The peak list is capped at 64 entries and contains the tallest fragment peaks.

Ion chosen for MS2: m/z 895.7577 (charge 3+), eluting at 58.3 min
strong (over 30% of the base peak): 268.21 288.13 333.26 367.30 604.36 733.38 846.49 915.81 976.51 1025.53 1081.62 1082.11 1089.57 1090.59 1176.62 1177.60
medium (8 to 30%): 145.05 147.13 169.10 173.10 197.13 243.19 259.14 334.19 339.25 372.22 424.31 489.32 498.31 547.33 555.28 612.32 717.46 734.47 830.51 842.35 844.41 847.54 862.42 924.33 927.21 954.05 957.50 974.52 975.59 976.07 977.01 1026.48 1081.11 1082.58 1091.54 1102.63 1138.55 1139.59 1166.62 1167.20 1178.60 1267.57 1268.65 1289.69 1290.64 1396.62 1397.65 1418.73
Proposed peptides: {"TADPLGGSYYLEELSDQIEDGVWK": "99%"}
Chemical formula: C120H177N27O43
Mass error: +0.7 ppm
Share of listed intensity explained: 63%
Bonds covered: 19 of 23
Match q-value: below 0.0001
From protein: Methylmalonyl-CoA mutase, large subunit (Nmar_0954, A9A2D9)
Location: 374-397
Observed mass: 2684.251 Da
Residues whose order the peaks leave open: T1-A2, P4-L5, S8-Y9, G21-V22
Fragment assignments: y1 147.13 | y2 333.26 | y4 489.32 | y5 604.36 | y6 733.38 | y7 846.49 | y8 974.52 | y9 1089.57 | y10 1176.62 | y11 1289.69 | y12 1418.73 | b2 173.10 | b3 288.13 | b5 498.31 | b6 555.28 | b7 612.32 | b9 862.42 | b10 1025.53 | b11 1138.55 | b12 1267.57 | b13 1396.62 | y8-NH3 957.50 | b9-H2O 844.41 | y6 2+ or b4-H2O 367.30 | y6 isotope 734.47 | y7 isotope 847.54 | y8 isotope 975.59 | b10 isotope 1026.48 | y9 isotope 1090.59 | b11 isotope 1139.59 | y10 isotope 1177.60 | b12 isotope 1268.65 | y11 isotope 1290.64 | b13 isotope 1397.65

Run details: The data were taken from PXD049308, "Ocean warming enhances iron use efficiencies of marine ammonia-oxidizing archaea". The sample originates from Nitrosopumilus maritimus SCM1. The sample: strain: SCM1; material: whole cells; medium: trace metal clean medium with 1 mM ammonia. The proteins had been digested by trypsin. The instrument in this experiment was Orbitrap Fusion. Low-resolution MS/MS; allow 0.5 m/z on fragment masses.